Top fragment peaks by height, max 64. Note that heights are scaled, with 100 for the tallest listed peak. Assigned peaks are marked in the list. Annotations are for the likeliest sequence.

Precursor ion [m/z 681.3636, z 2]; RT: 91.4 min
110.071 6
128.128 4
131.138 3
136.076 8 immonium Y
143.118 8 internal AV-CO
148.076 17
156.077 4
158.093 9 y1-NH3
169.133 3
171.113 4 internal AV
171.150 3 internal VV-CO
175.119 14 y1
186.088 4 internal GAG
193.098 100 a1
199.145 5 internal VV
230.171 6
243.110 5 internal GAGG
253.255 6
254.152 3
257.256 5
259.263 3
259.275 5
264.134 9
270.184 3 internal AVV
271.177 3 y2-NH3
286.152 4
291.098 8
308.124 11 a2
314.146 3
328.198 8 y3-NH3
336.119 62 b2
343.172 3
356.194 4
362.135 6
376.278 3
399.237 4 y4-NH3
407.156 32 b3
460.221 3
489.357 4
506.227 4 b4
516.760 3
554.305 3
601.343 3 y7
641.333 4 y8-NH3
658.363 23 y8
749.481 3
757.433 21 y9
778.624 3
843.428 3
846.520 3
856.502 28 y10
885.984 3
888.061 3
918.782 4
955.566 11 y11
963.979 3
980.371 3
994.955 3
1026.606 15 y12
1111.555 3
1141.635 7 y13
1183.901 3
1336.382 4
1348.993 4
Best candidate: [+57.0215]-YDAVVVGAGGAGLR
Match confidence: probable, 85%
Modified residues: carbamidomethylation on the N-terminus
Elemental formula: C59H96N18O19
Calculated mass: 1360.7099 Da
Error: +2.0 ppm
Share of listed intensity explained: 71%
Bonds covered: 8 of 13
Measured neutral mass: 1360.713 Da
Order taken from the database: A8-L13

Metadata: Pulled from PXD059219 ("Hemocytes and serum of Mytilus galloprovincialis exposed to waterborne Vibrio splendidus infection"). Derived from Mytilus galloprovincialis. Sample details: run type: fraction series; material: hemocytes; tmt mix: 5 control and 5 Vibrio splendidus infected pools; fraction: high pH fraction 2. Protein cleavage by trypsin. The instrument was LTQ Orbitrap Elite.